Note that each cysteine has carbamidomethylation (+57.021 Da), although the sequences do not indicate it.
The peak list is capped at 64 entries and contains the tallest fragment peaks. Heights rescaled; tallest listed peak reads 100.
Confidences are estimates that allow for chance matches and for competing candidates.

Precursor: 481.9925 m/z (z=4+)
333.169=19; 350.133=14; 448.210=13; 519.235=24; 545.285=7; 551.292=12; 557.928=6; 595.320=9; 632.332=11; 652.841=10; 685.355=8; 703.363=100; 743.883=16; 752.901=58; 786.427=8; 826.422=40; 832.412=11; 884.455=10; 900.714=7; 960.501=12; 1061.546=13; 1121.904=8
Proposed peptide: ASDFVTDKTKEALADGEK
Chance of being right: 99%
PTMs: none
Elemental formula: C82H133N21O32
Calculated mass: 1923.9426 Da
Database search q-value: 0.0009
Precursor neutral mass: 1923.941 Da
Peak labels:
333.169=19 n/a; 350.133=14 internal SDF; 448.210=13 y4; 519.235=24 y5; 545.285=7 n/a; 551.292=12 y15³⁺; 557.928=6 n/a; 595.320=9 y11²⁺; 632.332=11 y6; 652.841=10 y12²⁺; 685.355=8 y7-H2O; 703.363=100 y7; 743.883=16 y14-H2O²⁺; 752.901=58 y14²⁺; 786.427=8 n/a; 826.422=40 y15²⁺; 832.412=11 y8; 884.455=10 n/a; 900.714=7 n/a; 960.501=12 y9; 1061.546=13 y10; 1121.904=8 n/a

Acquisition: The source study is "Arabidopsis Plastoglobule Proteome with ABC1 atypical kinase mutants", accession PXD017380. The origin of the sample is Arabidopsis thaliana. Proteins were digested with trypsin. MS instrument: Q Exactive.